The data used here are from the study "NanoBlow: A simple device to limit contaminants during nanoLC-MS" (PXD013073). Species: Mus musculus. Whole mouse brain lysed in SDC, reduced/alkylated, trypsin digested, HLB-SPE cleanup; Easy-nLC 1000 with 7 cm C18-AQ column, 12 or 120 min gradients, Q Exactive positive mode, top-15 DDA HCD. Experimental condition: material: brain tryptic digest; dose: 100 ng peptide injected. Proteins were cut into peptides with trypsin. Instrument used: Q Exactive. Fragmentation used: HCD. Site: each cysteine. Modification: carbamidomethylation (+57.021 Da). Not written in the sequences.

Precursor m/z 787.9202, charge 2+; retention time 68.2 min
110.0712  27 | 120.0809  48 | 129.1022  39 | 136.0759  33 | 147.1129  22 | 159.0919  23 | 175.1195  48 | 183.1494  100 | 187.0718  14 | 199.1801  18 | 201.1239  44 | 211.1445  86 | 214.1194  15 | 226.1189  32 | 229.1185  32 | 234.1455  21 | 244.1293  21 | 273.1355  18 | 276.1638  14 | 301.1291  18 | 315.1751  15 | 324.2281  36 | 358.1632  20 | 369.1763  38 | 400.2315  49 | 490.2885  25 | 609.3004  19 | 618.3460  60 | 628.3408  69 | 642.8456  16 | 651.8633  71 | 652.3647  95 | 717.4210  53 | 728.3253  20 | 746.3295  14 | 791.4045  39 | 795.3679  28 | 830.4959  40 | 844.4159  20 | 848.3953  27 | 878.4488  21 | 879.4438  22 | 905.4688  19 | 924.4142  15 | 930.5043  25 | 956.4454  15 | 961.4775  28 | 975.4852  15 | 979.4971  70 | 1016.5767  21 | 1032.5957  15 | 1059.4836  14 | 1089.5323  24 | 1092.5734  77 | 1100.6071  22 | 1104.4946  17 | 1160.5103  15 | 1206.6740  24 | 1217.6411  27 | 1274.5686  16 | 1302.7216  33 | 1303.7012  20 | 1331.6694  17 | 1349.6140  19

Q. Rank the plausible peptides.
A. GSVNSNWIVGATLEK
ID confidence: confident, 99%

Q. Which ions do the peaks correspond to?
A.
y6	618.3460
y7	717.4210
y8	830.4959
y1-18	129.1022
b3-18	226.1189
y11	1217.6411
y4	490.2885
immonium W	159.0919
y1	147.1129
b3	244.1293
y9	1016.5767
Probably co-isolated: AMGNLQIDFADPQR, 2+, precursor 788.39. Ions: y1 175.1195, y3 400.2315, y7 848.3953, y8 961.4775, y9 1089.5323